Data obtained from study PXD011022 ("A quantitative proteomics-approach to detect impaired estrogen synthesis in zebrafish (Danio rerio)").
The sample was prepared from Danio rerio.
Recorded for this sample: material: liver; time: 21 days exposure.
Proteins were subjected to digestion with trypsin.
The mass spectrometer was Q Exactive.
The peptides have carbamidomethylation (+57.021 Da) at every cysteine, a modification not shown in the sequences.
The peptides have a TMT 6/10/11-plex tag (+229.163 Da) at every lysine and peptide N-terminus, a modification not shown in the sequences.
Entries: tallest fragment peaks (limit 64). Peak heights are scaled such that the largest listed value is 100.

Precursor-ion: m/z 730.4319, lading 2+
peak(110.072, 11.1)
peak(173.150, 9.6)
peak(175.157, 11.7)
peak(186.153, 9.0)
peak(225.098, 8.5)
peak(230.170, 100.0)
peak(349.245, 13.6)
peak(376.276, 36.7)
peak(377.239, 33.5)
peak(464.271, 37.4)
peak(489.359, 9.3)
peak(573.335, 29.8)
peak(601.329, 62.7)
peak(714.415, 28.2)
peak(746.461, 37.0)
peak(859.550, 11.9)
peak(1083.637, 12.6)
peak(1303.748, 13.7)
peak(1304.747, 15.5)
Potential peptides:
- FSHIQEIK, confident
Chemical formula: C62[13C]8H112N14[15N]2O17; Precursor error: -7.4 ppm; Matched intensity: 88%; Cleavages seen: 6 of 7; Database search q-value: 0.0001; Protein match: Fatty acid-binding protein 10-A, liver basic (fabp10a, Q9I8L5); Residues whose order the peaks leave open: Q5-E6
Ion assignments:
110.072	Imm-H
225.098	internal-SH
230.170	cleaved tag
349.245	a_1
376.276	y_1
377.239	b_1
464.271	b_2
489.359	y_2
573.335	a_3
601.329	b_3
714.415	b_4
746.461	y_4
859.550	y_5
1083.637	y_7